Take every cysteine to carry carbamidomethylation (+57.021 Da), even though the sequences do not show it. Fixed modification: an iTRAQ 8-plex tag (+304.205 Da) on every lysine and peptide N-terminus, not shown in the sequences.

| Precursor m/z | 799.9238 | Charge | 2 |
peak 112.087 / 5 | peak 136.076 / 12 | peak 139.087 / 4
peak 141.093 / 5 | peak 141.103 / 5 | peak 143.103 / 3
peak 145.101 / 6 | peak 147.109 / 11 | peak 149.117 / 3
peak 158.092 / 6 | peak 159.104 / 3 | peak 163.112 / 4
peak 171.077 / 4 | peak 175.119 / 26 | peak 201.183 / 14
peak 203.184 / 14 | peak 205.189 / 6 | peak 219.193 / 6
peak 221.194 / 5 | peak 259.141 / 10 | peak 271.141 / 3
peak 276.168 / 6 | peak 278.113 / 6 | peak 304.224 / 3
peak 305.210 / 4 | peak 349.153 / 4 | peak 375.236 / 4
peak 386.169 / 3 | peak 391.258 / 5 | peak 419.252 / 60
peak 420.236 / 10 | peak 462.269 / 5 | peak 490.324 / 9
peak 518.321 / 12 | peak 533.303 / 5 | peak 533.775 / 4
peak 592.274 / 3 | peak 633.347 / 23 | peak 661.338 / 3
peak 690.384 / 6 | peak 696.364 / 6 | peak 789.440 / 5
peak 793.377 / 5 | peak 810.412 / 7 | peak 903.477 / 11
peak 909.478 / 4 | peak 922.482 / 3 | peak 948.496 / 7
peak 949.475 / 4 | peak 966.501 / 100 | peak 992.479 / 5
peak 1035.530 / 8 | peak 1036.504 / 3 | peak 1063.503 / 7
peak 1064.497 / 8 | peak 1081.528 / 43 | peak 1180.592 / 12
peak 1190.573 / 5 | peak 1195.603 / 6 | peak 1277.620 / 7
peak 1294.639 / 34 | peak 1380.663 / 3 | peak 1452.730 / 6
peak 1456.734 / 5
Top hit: NVN(deam)GVNYASVTR
Probability correct: 99%
Molecular formula: C61[13C]7H111N20[15N]O23; Precursor error: -2.3 ppm; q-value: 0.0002; Order not fixed by the main ion series: none
Fragment assignments:
175.119  y1
276.168  y2
375.236  y3
462.269  y4
533.303  y5
696.364  y6
810.412  y7
909.478  y8
966.501  y9
1081.528  y10
1180.592  y11
419.252  b1
518.321  b2
633.347  b3
690.384  b4
789.440  b5
903.477  b6
158.092  y1-17
259.141  y2-17
793.377  y7-17
948.496  y9-18
949.475  y9-17
1063.503  y10-18
1064.497  y10-17
391.258  a1
490.324  a2
271.141  int(GVN)
278.113  int(NY)
349.153  int(NYA)
386.169  int(N(deam)GVN)
112.087  immonium R-17
136.076  immonium Y
305.210  intact tag

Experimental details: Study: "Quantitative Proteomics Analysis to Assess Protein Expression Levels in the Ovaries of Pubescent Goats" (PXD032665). Taxonomy: Capra hircus. Conditions of this sample: strain: Anhui white goat; material: ovary; itraq mix: prepubertal and pubertal ovaries. The protease used was trypsin. Source instrument: Q Exactive HF.